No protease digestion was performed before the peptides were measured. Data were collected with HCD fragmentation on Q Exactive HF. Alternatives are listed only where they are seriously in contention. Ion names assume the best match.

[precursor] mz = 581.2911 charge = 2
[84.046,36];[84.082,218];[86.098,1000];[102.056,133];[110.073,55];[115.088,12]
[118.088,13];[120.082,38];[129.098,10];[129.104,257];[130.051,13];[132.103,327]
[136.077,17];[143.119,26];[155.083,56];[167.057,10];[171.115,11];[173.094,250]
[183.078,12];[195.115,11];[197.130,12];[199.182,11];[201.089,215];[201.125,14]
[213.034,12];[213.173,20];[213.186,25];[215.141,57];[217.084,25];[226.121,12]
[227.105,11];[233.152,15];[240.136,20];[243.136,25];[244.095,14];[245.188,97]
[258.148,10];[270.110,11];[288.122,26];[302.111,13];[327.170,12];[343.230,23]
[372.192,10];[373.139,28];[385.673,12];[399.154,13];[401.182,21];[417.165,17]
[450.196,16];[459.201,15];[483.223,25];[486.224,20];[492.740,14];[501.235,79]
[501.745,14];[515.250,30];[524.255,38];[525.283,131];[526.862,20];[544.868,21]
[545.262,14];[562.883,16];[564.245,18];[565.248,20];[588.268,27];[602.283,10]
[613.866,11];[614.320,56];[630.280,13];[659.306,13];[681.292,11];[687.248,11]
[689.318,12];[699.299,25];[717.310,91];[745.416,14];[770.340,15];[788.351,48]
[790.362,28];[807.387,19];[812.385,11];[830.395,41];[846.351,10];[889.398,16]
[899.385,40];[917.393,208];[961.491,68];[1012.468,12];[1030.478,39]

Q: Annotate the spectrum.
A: 132.103 is y1; 245.188 is y2; 745.416 is y7; 961.491 is y9; 201.089 is b2; 288.122 is b3; 417.165 is b4; 545.262 is b5; 602.283 is b6; 659.306 is b7; 788.351 is b8; 917.393 is b9; 459.201 is b9++; 1030.478 is b10; 183.078 is b2-H2O; 270.110 is b3-H2O; 399.154 is b4-H2O; 770.340 is b8-H2O; 385.673 is b8-H2O++; 899.385 is b9-H2O; 450.196 is b9-H2O++; 1012.468 is b10-H2O; 173.094 is a2; 889.398 is a9; 215.141 is EL-CO internal; 217.084 is ES internal; 240.136 is EK-H2O internal; 243.136 is EL internal; 244.095 is GGE internal; 258.148 is EK internal; 372.192 is EKGG internal; 373.139 is GGEE internal; 84.046 is immonium E-H2O; 84.082 is immonium K-NH3; 86.098 is immonium L/I; 102.056 is immonium E

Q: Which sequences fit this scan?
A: AESEKGGEELL
How sure: 0.99

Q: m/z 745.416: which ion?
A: The annotation at m/z 745.416 is y7, which stands for the last 7 residues (KGGEELL), charge 1+.